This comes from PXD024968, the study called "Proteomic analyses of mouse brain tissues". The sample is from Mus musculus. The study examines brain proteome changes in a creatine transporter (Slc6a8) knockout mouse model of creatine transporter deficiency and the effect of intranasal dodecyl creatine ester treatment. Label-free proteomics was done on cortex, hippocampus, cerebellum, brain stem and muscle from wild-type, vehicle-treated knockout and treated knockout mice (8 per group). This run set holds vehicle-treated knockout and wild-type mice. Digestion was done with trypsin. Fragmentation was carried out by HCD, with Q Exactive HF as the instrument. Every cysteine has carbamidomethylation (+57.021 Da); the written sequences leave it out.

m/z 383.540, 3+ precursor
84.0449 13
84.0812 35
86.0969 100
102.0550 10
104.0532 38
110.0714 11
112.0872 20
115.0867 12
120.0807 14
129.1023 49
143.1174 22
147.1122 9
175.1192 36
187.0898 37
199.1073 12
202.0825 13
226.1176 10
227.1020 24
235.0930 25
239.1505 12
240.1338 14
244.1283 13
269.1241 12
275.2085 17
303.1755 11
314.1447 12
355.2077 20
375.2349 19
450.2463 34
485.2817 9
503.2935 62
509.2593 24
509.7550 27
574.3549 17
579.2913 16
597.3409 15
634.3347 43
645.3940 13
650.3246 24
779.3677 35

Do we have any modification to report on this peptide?
Modifications to report: none.

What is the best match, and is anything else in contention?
{"LQKEAEFQR": "confident"}

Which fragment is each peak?
imm E-H2O: 84.0449
imm K-NH3: 84.0812
imm L/I: 86.0969
imm E: 102.0550
imm R-NH3: 112.0872
imm F: 120.0807
y1: 175.1192
y2: 303.1755
y3: 450.2463
y8-H2O^2: 509.2593
y8-NH3^2: 509.7550
y4: 579.2913
y5: 650.3246
y6: 779.3677